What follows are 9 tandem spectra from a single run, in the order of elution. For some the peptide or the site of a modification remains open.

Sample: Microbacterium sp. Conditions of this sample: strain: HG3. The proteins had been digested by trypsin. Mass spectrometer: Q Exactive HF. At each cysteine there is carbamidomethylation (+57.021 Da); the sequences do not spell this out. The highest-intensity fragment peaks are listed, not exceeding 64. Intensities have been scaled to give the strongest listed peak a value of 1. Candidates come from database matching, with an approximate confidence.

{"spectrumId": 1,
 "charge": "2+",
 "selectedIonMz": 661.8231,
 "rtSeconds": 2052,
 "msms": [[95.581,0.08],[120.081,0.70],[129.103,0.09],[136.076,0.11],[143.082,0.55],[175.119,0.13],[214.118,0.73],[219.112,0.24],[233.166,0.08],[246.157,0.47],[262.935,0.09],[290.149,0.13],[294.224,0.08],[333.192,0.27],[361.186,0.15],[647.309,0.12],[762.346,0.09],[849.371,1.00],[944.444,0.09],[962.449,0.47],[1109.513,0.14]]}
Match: AAAFLSDQASDAR (99%)
Precursor error: +4.1 ppm
Intensity explained: 91%
Cleavages seen: 9 of 12
Neutral mass: 1321.632 Da
Order taken from the database: Q8-S10
Ions assigned: y1 at 175.119 | y2 at 246.157 | y6 at 647.309 | y7 at 762.346 | y8 at 849.371 | y10 at 1109.513 | b2 at 143.082 | b3 at 214.118 | b4 at 361.186 | b10 at 962.449 | b10-18 at 944.444 | a4 at 333.192 | int AF at 219.112 | int AAF at 290.149 | immonium F at 120.081

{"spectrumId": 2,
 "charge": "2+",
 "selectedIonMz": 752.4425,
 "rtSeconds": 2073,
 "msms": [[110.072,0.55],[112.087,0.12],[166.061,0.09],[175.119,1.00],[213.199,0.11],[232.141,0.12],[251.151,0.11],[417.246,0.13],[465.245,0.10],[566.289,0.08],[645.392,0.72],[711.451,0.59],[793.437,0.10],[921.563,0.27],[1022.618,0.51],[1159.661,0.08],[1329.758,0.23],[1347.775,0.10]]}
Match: VDIHTARPGIVIGR (99%)
Precursor error: +1.5 ppm
Intensity explained: 91%
Cleavages seen: 7 of 13
Neutral mass: 1502.870 Da
Order taken from the database: V1-D2, I3-H4, A6-R7, P8-V11
Ions assigned: y1 at 175.119 | y2 at 232.141 | y7 at 711.451 | y12^2 at 645.392 | b4 at 465.245 | b5 at 566.289 | b7 at 793.437 | b11 at 1159.661 | b13 at 1329.758 | y9-17 at 921.563 | y10-17 at 1022.618 | int IH at 251.151 | immonium H at 110.072 | immonium R-17 at 112.087

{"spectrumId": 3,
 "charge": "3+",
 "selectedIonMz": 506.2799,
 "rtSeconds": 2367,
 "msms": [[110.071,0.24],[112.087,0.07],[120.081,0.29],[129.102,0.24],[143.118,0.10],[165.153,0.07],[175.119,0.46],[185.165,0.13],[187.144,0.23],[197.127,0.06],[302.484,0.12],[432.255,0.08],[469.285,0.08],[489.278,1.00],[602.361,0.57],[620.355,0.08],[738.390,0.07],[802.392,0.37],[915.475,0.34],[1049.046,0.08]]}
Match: LRAQM[+15.9949]EGLLGSGLR (90%)
Precursor error: -0.8 ppm
Intensity explained: 65%
Cleavages seen: 6 of 13
Neutral mass: 1515.818 Da
Order taken from the database: L1-Q4, M5-G7, S11-L13
Ions assigned: y1 at 175.119 | y4 at 432.255 | y5 at 489.278 | y6 at 602.361 | b4 at 469.285 | b7 at 802.392 | b8 at 915.475 | b7-64 at 738.390 | immonium R-17 at 112.087

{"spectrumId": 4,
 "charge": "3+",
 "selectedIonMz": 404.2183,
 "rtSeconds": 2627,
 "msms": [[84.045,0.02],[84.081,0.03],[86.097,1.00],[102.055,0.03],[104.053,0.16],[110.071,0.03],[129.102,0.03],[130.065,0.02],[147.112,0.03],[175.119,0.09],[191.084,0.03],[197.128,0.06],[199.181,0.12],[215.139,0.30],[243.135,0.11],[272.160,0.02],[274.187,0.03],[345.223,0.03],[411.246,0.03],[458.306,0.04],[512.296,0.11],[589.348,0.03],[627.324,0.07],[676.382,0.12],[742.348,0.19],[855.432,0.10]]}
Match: LELLDDTHVR (99%)
Precursor error: -1.9 ppm
Intensity explained: 75%
Cleavages seen: 8 of 9
Neutral mass: 1209.633 Da
Order taken from the database: L1-E2
Ions assigned: y1 at 175.119 | y2 at 274.187 | y3 at 411.246 | y4 at 512.296 | y5 at 627.324 | y6 at 742.348 | y7 at 855.432 | b2 at 243.135 | a2 at 215.139 | immonium E-18 at 84.045 | immonium L/I at 86.097 | immonium E at 102.055 | immonium H at 110.071

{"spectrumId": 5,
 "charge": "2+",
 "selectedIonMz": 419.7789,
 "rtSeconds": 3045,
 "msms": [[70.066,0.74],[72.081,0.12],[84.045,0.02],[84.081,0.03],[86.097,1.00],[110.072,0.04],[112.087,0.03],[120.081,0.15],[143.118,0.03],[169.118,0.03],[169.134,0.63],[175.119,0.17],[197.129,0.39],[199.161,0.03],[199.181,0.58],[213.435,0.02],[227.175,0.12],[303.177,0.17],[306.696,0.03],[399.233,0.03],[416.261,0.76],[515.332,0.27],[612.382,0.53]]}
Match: LLPVIGAR (85%) / LIPVIGAR (10%)
The sequence fits with Ile and with Leu.
Precursor error: -0.4 ppm
Intensity explained: 94%
Cleavages seen: 5 of 7
Neutral mass: 837.543 Da
Order taken from the database: G6-A7
Ions assigned for the leading candidate: y1 at 175.119 | y3 at 303.177 | y4 at 416.261 | y5 at 515.332 | y6 at 612.382 | y6^2 at 306.696 | b2 at 227.175 | y4-17 at 399.233 | a2 at 199.181 | int PV-28 at 169.134 | int PV at 197.129 | immonium P at 70.066 | immonium V at 72.081 | immonium L/I at 86.097 | immonium R-17 at 112.087

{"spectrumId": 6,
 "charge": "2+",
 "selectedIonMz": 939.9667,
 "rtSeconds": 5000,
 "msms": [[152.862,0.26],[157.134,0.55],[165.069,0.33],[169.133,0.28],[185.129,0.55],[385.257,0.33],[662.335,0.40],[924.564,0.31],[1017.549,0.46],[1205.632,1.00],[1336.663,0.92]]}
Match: ALAGTEMTDITLTIDGEK (60%) / anything else (40%)
Neutral mass: 1877.919 Da
Ions assigned: y6 at 662.335 | y11 at 1205.632 | y12 at 1336.663 | b2 at 185.129 | a2 at 157.134

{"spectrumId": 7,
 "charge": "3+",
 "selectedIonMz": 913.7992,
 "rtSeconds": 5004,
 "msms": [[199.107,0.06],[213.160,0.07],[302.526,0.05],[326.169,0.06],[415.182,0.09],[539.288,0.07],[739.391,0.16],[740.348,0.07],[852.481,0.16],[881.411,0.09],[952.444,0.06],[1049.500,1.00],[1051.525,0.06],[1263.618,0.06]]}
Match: VLTPDAAALPIDPTTDVPAGYTEQQR (90%)
Precursor error: -0.2 ppm
Intensity explained: 85%
Cleavages seen: 6 of 25
Neutral mass: 2738.376 Da
Order taken from the database: V1-L2, T3-A8, P10-V17, G20-R26
Ions assigned: y7 at 881.411 | y8 at 952.444 | y9 at 1049.500 | b2 at 213.160 | b8 at 739.391 | b9 at 852.481 | int TP at 199.107 | int PID at 326.169 | int DPTT at 415.182

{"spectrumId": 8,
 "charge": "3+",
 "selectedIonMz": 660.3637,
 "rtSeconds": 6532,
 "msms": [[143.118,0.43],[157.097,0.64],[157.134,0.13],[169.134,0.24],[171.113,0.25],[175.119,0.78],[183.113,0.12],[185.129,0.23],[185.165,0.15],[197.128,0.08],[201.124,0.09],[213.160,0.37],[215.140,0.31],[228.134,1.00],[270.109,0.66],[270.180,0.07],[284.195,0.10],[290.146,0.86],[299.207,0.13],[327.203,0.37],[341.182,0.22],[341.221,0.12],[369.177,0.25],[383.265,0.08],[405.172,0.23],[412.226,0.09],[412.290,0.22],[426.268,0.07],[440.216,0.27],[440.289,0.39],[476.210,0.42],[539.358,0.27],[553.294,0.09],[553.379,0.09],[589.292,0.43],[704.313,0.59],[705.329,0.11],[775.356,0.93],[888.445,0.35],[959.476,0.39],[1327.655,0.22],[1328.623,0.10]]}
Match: GVAVLVIPGDVALADIADDR (99%)
Precursor error: -2.1 ppm
Intensity explained: 87%
Cleavages seen: 15 of 19
From protein: Pyruvate dehydrogenase [ubiquinone] (poxB, A0A4Y4B5I4)
Neutral mass: 1978.069 Da
Order taken from the database: G1-V2, P8-V11
Ions assigned: y1 at 175.119 | y2 at 290.146 | y3 at 405.172 | y4 at 476.210 | y5 at 589.292 | y6 at 704.313 | y7 at 775.356 | y8 at 888.445 | y9 at 959.476 | y13 at 1327.655 | b2 at 157.097 | b3 at 228.134 | b4 at 327.203 | b5 at 440.289 | b6 at 539.358 | a4 at 299.207 | a5 at 412.290 | int VA-28 at 143.118 | int AL-28 at 157.134 | int VA at 171.113 | int AL at 185.129 | int VL-28 at 185.165 | int VL at 213.160 | int PGD at 270.109 | int VAV at 270.180 | int AVL at 284.195 | int PGDV at 369.177 | int VAVL at 383.265 | int PGDVA at 440.216

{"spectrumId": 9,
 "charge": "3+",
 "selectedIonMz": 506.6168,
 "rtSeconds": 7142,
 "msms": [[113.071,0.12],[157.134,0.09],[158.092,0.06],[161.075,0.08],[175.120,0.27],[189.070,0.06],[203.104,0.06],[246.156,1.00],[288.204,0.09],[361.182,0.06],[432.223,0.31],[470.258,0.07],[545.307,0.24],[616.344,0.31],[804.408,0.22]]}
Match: TTITALLGMALADAR (99%)
Precursor error: +0.2 ppm
Intensity explained: 90%
Cleavages seen: 8 of 14
Neutral mass: 1516.829 Da
Order taken from the database: I3-L7, G8-M9
Ions assigned: y1 at 175.120 | y2 at 246.156 | y3 at 361.182 | y4 at 432.223 | y5 at 545.307 | y6 at 616.344 | y8 at 804.408 | b2 at 203.104 | y1-17 at 158.092 | b5-18 at 470.258 | int GM-28 at 161.075 | int GM at 189.070